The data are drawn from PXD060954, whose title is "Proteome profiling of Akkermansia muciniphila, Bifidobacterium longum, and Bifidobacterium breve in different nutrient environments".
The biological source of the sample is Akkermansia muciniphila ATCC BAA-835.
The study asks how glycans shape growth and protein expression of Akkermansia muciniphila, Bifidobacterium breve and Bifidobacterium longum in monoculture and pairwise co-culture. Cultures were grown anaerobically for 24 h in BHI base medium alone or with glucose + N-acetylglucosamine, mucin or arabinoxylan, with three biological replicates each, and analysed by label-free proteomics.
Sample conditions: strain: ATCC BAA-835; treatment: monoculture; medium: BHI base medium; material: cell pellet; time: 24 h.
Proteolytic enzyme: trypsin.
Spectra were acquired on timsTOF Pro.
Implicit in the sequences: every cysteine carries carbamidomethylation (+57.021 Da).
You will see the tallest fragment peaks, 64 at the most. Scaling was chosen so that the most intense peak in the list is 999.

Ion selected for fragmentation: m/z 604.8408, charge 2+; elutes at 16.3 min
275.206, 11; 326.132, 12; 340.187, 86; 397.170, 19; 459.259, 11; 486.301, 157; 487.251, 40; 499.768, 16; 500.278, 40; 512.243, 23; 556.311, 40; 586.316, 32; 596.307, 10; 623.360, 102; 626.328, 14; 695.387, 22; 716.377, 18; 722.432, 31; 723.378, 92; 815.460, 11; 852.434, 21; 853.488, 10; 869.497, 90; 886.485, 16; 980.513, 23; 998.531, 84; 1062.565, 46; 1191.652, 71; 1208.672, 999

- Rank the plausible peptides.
  PIEFVHPNKK 99%

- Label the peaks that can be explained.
  275.206 -> y2+ | 486.301 -> y4+ | 623.360 -> y5+ | 722.432 -> y6+ | 869.497 -> y7+ | 998.531 -> y8+ | 499.768 -> y8++ | 556.311 -> y9++ | 340.187 -> b3+ | 487.251 -> b4+ | 586.316 -> b5+ | 723.378 -> b6+ | 1062.565 -> b9+ | 980.513 -> y8-H2O+ | 459.259 -> a4+ | 695.387 -> a6+ | 1208.672 -> precursor+